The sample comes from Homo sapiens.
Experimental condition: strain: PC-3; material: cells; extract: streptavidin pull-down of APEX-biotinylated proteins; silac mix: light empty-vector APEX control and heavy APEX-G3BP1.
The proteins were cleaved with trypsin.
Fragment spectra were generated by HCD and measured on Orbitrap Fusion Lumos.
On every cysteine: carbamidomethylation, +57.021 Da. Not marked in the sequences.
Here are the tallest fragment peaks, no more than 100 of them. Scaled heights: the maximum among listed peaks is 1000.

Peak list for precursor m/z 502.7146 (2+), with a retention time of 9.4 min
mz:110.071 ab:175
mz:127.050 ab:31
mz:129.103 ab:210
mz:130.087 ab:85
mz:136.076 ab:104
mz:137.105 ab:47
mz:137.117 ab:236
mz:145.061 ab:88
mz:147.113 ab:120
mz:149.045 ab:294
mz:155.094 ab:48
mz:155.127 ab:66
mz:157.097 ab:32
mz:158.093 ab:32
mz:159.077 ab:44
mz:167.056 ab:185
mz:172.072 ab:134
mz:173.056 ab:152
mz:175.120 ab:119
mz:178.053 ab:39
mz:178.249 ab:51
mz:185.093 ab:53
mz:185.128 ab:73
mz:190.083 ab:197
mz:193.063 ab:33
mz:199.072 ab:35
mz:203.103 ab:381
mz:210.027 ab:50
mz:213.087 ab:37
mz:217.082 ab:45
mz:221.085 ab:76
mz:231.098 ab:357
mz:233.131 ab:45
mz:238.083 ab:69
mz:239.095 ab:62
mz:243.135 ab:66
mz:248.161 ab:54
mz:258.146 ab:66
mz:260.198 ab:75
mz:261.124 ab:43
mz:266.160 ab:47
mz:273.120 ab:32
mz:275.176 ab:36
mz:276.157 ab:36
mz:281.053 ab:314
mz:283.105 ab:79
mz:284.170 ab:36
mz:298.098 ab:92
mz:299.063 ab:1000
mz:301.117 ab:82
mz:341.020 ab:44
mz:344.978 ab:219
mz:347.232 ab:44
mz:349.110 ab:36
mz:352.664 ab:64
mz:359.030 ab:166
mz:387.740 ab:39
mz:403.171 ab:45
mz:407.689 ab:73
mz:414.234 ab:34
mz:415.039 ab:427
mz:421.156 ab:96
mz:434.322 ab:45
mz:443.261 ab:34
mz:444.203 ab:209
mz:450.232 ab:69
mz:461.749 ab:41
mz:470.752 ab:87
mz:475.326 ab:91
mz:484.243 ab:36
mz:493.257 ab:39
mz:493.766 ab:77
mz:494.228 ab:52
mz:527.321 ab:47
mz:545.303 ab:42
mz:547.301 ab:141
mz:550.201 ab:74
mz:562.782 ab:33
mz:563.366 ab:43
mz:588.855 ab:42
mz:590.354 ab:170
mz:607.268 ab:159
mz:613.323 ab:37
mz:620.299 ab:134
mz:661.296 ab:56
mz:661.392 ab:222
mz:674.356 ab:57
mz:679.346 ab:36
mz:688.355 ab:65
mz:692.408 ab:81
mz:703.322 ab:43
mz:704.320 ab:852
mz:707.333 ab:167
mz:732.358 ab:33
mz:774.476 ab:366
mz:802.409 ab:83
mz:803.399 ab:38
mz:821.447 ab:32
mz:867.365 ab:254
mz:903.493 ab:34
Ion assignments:
* 155.13 = y1 +K[Label:13C(6)15N(2)]
* 284.17 = y2 +E
* 444.20 = y3 +C
* 607.27 = y4 +Y
* 704.32 = y5 +P
* 352.66 = y5++
* 173.06 = b2 +DG
* 301.12 = b3 +Q
* 137.12 = y1-H2O
* 266.16 = y2-H2O
* 407.69 = y6-H2O++
* 283.11 = b3-H2O
* 145.06 = a2
* 273.12 = a3
* 136.08 = Imm-Y
Interpretation: DGQPYCEK[Label:13C(6)15N(2)]
Confidence in the match: very high, 99%
Modifications: a heavy SILAC label on K8 | Chemical formula: C35[13C]6H61N9[15N]2O16S | Monoisotopic mass: 1003.4160 Da | Protein match: Paxillin (PXN, P49023) | Residues the ladder does not order: D1-G2